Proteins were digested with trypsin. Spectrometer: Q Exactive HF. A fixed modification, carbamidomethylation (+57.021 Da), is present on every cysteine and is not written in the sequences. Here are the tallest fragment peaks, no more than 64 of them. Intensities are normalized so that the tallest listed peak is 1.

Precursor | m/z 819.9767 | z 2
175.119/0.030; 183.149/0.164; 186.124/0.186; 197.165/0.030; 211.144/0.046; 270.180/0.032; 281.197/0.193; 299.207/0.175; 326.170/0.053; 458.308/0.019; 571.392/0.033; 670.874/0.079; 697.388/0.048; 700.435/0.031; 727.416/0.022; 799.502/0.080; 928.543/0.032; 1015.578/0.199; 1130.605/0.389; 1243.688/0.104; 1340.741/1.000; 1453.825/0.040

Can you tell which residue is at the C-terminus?
Arginine [R].

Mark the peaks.
y1 = 175.12; int LP-CO = 183.15; b2 = 186.12; int LP = 211.14; b3-H2O = 281.20; b3 = 299.21; int PIN[Deamidated] = 326.17; y4 = 458.31; y5 = 571.39; y12 2+ = 670.87; y6 = 700.44; y13 2+ = 727.42; y7 = 799.50; y8 = 928.54; y9 = 1015.58; y10 = 1130.61; y11 = 1243.69; y12 = 1340.74; y13 = 1453.83

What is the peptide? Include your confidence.
GKLPIN[Deamidated]SEVEILGIR (0.99)